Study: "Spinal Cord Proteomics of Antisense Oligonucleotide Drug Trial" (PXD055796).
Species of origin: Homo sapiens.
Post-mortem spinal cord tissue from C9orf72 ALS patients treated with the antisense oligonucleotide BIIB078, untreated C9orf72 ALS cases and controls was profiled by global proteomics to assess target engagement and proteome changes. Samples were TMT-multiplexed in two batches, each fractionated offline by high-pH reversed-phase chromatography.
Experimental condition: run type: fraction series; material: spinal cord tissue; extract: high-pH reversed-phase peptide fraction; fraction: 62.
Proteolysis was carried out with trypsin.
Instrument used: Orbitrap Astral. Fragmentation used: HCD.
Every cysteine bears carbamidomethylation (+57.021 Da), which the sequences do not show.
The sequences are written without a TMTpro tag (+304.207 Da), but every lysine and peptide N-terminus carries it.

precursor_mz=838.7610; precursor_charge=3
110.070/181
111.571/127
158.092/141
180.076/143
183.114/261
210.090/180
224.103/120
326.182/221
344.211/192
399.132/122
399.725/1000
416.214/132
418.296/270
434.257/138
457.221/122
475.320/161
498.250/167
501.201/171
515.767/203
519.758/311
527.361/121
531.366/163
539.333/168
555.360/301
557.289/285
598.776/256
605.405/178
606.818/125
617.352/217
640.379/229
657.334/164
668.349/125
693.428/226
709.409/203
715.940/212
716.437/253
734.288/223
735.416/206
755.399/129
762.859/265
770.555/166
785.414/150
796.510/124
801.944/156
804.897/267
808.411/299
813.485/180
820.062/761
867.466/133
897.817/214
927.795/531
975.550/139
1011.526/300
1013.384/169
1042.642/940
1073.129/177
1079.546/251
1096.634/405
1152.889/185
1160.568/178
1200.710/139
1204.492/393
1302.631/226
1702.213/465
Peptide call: LHQDWEVQYQQDTPVAPR (99%)
Modifications: only the fixed ones
Precursor error: -0.5 ppm
Share of listed intensity explained: 24%
Bond coverage: 9 of 17
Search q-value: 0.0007
Protein's organism: Homo sapiens
Termini: one end was not made by the enzyme
Residues whose order the peaks leave open: Q3-D4, W5-E6, Q8-Y9, P14-R18
Peaks accounted for: immonium H 110.070 | y1-NH3 158.092 | y3-NH3 326.182 | b4++ 399.725 | b1 418.296 | a2 527.361 | y5 539.333 | b2 555.360 | b6++ 557.289 | b7++ 606.818 | y6 640.379 | y7 755.399 | y9 1011.526 | y11 1302.631